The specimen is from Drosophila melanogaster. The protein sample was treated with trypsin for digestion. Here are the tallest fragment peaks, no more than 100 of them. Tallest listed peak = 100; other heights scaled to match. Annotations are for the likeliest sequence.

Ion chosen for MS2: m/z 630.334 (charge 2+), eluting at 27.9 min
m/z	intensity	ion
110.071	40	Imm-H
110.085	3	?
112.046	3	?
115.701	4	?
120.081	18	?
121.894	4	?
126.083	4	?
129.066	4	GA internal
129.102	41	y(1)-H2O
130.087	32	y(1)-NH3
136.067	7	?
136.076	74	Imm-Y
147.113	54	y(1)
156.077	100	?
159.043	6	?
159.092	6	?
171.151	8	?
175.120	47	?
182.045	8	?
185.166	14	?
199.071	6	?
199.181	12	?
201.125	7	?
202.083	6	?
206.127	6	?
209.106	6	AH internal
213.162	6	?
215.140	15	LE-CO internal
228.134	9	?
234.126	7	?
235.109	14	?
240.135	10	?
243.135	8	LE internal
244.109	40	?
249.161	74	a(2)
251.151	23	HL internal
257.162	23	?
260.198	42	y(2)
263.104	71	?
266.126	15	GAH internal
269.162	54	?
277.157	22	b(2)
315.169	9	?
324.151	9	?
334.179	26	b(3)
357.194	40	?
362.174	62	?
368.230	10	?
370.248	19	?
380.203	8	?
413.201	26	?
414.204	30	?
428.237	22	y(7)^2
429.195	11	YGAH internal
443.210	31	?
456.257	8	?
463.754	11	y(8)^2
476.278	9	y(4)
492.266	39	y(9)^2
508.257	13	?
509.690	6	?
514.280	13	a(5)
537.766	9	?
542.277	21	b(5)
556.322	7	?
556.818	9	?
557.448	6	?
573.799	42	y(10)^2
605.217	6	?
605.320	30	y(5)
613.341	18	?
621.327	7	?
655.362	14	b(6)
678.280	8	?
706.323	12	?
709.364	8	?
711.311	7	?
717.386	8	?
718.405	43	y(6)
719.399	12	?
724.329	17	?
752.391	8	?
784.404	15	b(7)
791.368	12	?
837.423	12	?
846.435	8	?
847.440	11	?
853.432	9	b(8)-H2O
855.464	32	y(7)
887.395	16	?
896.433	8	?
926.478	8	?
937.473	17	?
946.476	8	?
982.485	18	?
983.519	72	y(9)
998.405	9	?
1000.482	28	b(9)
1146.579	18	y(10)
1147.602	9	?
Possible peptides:
1. LYGAHLESELK, firm, 99%
Mods: none; Formula: C57H90N14O18; Explained intensity: 46%; Cleavages seen: 9 of 10; Protein match: Annexin B11 (AnxB11, Q9VXG4); Location: 321-331; Species: Drosophila melanogaster; Measured neutral mass: 1258.653 Da; Residues the ladder does not order: S8-E9